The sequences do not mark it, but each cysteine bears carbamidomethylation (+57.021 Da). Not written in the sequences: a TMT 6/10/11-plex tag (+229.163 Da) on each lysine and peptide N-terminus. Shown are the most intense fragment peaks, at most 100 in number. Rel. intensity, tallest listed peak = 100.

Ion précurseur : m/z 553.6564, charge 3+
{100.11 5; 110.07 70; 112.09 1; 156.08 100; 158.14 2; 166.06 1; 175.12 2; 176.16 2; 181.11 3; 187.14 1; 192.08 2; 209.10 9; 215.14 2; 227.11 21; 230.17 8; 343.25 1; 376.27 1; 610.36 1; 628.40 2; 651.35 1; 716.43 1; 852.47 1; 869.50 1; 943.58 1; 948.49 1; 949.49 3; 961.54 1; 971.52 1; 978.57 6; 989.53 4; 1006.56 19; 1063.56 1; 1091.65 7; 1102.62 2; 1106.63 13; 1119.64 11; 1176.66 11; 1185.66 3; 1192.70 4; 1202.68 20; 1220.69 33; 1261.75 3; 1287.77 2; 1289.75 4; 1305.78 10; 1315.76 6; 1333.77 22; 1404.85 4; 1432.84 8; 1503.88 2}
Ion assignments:
  110.07 immonium H
  112.09 immonium R-NH3
  156.08 y1
  187.14 int IT-CO
  209.10 y2-H2O
  215.14 int IT
  227.11 y2
  230.17 intact tag
  343.25 b1
  628.40 b3
  852.47 b6-NH3
  869.50 b6
  978.57 a7
  989.53 b7-NH3
  1006.56 b7
  1091.65 a8
  1102.62 b8-NH3
  1119.64 b8
  1192.70 a9
  1202.68 b9-H2O
  1220.69 b9
  1305.78 a10
  1315.76 b10-H2O
  1333.77 b10
  1404.85 a11
  1432.84 b11
  1503.88 b12
Match: IERPGSHITLVAH [secure, 99%]
Precursor mass error: +0.4 ppm; Bond coverage: 9 of 12; Protein match: Pyruvate dehydrogenase E1 component subunit beta (NEMVEDRAFT_v1g236978, A7S6S9); Protein positions: 234-246; Protein's organism: Nematostella vectensis; Order not fixed by the main ion series: E2-R3, P4-S6

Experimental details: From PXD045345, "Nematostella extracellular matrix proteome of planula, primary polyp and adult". The material is from Nematostella vectensis. Conditions of this sample: material: decellularized mesoglea (extracellular matrix). The protein sample was treated with trypsin for digestion. What were the spectra measured on? Q Exactive.